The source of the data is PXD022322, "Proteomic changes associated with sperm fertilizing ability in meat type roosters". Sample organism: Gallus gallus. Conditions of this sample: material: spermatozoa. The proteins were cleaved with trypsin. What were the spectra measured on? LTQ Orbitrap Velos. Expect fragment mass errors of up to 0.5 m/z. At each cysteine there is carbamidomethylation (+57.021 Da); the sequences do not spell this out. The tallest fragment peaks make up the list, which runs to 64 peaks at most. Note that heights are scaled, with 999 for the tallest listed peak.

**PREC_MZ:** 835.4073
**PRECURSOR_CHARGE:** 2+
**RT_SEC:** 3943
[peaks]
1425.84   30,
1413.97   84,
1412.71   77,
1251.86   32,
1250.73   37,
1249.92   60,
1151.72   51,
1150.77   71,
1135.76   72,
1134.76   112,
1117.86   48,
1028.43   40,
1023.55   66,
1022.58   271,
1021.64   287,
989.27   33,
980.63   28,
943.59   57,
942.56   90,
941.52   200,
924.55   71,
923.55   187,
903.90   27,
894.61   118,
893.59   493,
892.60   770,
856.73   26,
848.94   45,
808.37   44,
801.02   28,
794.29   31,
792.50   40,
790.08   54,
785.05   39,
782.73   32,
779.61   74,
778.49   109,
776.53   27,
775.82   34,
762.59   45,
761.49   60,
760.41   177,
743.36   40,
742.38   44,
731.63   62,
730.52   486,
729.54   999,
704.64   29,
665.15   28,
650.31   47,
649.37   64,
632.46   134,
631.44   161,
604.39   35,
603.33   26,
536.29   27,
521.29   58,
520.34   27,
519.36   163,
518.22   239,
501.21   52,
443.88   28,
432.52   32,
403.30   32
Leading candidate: EQYDLEYPLSSAVR (confidence 99%)
Elemental formula: C74H112N18O26
Theoretical neutral mass: 1668.7995 Da
Mass error: +0.3 ppm
Explained intensity: 65%
Protein match: Cilia- and flagella-associated protein 43 (CFAP43, A0A8V0ZJ93)
Residues: 617-630
Taxon: Gallus gallus
Neutral mass: 1668.800 Da
Stretches of unproven order: E1-Q2, Y3-D4, P8-R14
Ion assignments:
* 729.54 = y(7)+
* 892.60 = y(8)+
* 1021.64 = y(9)+
* 1134.76 = y(10)+
* 1412.71 = y(12)+
* 536.29 = b(4)+
* 649.37 = b(5)+
* 778.49 = b(6)+
* 941.52 = b(7)+
* 403.30 = b(3)-H2O+
* 518.22 = b(4)-H2O+
* 631.44 = b(5)-H2O+
* 760.41 = b(6)-H2O+
* 923.55 = b(7)-H2O+
* 730.52 = y(7)+ isotope
* 893.59 = y(8)+ isotope
* 942.56 = b(7)+ isotope
* 1135.76 = y(10)+ isotope